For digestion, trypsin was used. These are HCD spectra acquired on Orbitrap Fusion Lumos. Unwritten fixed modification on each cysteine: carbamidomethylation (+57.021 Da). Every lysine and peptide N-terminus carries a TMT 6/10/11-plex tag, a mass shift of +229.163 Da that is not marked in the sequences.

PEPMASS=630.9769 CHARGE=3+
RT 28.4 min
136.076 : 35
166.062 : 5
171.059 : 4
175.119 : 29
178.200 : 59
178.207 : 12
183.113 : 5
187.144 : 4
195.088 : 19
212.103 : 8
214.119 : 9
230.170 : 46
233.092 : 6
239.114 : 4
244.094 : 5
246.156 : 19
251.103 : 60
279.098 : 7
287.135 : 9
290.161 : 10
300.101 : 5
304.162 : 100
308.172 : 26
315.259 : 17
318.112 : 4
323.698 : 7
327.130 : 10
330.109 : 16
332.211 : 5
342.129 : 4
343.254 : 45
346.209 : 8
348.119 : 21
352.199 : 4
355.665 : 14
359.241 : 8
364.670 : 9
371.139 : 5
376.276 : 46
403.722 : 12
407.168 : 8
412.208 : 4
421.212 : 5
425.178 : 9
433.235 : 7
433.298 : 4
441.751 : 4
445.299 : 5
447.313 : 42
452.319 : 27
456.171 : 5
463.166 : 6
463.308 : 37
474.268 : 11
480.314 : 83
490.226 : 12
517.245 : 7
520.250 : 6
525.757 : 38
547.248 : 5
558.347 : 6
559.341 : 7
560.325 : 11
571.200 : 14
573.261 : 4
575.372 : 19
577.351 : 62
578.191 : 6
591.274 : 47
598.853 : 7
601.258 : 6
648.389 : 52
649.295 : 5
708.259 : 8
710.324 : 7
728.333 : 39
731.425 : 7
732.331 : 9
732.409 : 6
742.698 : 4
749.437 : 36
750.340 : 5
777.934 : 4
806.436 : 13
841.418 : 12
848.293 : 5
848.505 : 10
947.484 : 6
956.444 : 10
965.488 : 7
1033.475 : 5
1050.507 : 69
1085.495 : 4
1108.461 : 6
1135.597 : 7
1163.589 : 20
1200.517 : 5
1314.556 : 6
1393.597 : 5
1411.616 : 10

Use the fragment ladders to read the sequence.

The precursor appears at m/z 630.9769 with charge 3+; its neutral mass is 1889.909 Da.

Stepping through the y ions from the C-terminus, beginning from water plus a proton (19.018):
y1 175.119: +156.101 = R
y2 304.162: +129.043 = E
y? 490.226: +186.064 = a gap that could be W, or A + D, or E + G
y? 591.274: +101.048 = T
y? 728.333: +137.059 = H
y? 841.418: +113.085 = L/I
y? 956.444: +115.026 = D
y? 1085.495: +129.051 = E
y? 1200.517: +115.022 = D
y? 1314.556: +114.039 = N
y? 1411.616: +97.060 = P
Last y -> MH+ (whole peptide): 479.30 = a gap that could be H + L/I, after taking off the terminal +229.16

b ions read from the N-terminal end; the starting point is a proton (1.007):
b1 343.254: +342.247 = L/I with the terminal +229.16
b2 480.314: +137.060 = H
b? 806.436: +326.122 = perhaps Y + Y
b? 1050.507: +244.071 = a gap that could be D + E, or M(+15.99) + P
b? 1163.589: +113.082 = L/I

Putting the steps together: LHPNDEDLHT<186.064>ER. This is not a full sequence. Leu and Ile weigh the same, so both are written L.

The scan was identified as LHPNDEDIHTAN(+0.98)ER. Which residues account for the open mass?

AN(+0.98) accounts for the 186.064 gap (calc. 186.064).
The peptide's calculated mass is 1889.907 Da.

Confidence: secure
Explained peaks:
y1: 175.119
int PN: 212.103
tag ion: 230.170
int HT: 239.114
y2-NH3: 287.135
y2: 304.162
a1: 315.259
int PND: 327.130
b1: 343.254
b4^2+: 346.209
int IHT: 352.199
y6-H2O^2+: 355.665
y6^2+: 364.670
b5^2+: 403.722
y7-H2O^2+: 412.208
y7^2+: 421.212
int HTAN(+0.98): 425.178
a2: 452.319
int PNDE: 456.171
b2: 480.314
y4: 490.226
b7-NH3^2+: 517.245
b7^2+: 525.757
int PNDED: 571.200
y5-H2O: 573.261
y5: 591.274
y6-H2O: 710.324
y6: 728.333
b5: 806.436
y7: 841.418
y8: 956.444
b7-NH3: 1033.475
b7: 1050.507
y9: 1085.495
a8: 1135.597
b8: 1163.589
y10: 1200.517
y11: 1314.556
y12-H2O: 1393.597
y12: 1411.616